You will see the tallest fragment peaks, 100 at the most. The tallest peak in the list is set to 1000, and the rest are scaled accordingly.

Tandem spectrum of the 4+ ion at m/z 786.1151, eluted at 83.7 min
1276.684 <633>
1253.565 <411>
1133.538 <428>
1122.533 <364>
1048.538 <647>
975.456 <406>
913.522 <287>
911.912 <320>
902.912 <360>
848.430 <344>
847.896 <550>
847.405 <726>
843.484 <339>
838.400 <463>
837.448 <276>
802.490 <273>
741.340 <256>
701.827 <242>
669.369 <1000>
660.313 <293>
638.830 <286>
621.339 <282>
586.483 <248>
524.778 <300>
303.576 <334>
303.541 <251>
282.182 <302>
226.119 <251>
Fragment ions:
| m/z | ion |
|---|---|
| 838.40 | y7 |
| 975.46 | y8 |
| 1122.53 | y9 |
| 1253.57 | y10 |
| 847.41 | y15++ |
| 1133.54 | b10 |
| 660.31 | b11++ |
| 902.91 | y16-H2O++ |
First choice: GPLQPHDYPQWEGGVNIMFHGIQDYDK
Confidence: highly likely
Other possibilities: -
Modifications: none
Molecular formula: C143H201N37O42S
Calculated mass: 3140.4451 Da
Error: -4.4 ppm
Explained intensity: 32%
Backbone bonds with an ion: 7 of 26
Source protein: Phytanoyl-CoA dioxygenase, peroxisomal (PHYH, O18778)
Measured neutral mass: 3140.431 Da
Order not fixed by the main ion series: G1-Q10, G13-I17, G21-K27

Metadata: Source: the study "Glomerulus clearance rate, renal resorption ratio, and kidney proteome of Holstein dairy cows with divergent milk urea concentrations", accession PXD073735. Origin (species): Bos taurus. Conditions of this sample: strain: German Holstein; material: kidney cortex and medulla; medium: total mixed ration, 15% crude protein. Protease used: trypsin. Instrument | Q Exactive HF.